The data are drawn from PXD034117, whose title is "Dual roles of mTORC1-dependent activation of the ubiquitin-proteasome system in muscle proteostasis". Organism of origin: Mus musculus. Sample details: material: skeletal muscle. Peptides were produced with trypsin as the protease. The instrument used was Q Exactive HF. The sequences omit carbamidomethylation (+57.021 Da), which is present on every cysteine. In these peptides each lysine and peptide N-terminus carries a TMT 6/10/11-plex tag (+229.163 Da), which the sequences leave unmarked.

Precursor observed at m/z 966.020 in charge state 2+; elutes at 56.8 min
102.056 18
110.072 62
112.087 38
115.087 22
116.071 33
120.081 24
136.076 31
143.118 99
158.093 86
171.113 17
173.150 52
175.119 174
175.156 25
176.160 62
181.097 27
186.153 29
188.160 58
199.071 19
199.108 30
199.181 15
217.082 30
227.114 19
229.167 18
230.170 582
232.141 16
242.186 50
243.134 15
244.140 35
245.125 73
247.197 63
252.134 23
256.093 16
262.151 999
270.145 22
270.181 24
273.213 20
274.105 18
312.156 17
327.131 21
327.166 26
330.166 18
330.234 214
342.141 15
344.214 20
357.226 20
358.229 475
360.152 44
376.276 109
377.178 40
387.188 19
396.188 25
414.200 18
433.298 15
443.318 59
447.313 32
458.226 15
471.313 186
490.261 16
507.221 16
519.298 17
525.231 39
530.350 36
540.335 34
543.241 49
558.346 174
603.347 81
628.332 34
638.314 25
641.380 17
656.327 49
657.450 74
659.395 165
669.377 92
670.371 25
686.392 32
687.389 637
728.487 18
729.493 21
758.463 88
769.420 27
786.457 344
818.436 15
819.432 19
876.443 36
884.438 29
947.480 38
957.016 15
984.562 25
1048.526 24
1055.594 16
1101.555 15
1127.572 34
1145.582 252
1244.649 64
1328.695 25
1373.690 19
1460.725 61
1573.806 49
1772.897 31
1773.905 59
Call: QLSEVPTAGSELIDSR
Posterior probability: 99%
Modifications: only the fixed ones
Calculated mass: 1930.0210 Da
Matched intensity: 79%
Backbone bonds with an ion: 13 of 15
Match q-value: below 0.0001
Source protein: Cardiomyopathy-associated protein 5 (Cmya5, Q70KF4)
Residues: 1685-1700
Organism: Mus musculus
Order not shown by the fragments: G9-E11
Peak annotations: 102.056 [immonium E], 112.087 [immonium R-NH3], 158.093 [y1-NH3], 171.113 [PT-CO internal], 175.119 [y1], 181.097 [PT-H2O internal], 199.071 [SE-H2O internal], 199.108 [PT internal], 217.082 [SE internal], 230.170 [intact tag], 243.134 [EL internal], 244.140 [y2-H2O], 245.125 [y2-NH3], 252.134 [PTA-H2O internal], 256.093 [GSE-H2O internal], 262.151 [y2], 270.145 [PTA internal], 274.105 [GSE internal], 312.156 [LSE-H2O internal], 327.166 [PTAG internal], 330.166 [LSE internal], 330.234 [a1], 358.229 [b1], 360.152 [y3-NH3], 377.178 [y3], 387.188 [GSEL internal], 414.200 [PTAGS internal], 443.318 [a2], 471.313 [b2], 490.261 [y4], 530.350 [a3], 540.335 [b3-H2O], 543.241 [PTAGSE internal], 558.346 [b3], 603.347 [y5], 659.395 [a4], 669.377 [b4-H2O], 687.389 [b4], 758.463 [a5], 786.457 [b5], 876.443 [y8], 947.480 [y9], 957.016 [precursor-H2O(2+)], 984.562 [b7], 1048.526 [y10], 1055.594 [b8], 1127.572 [y11-H2O], 1145.582 [y11], 1244.649 [y12], 1328.695 [b11], 1373.690 [y13], 1460.725 [y14], 1573.806 [y15]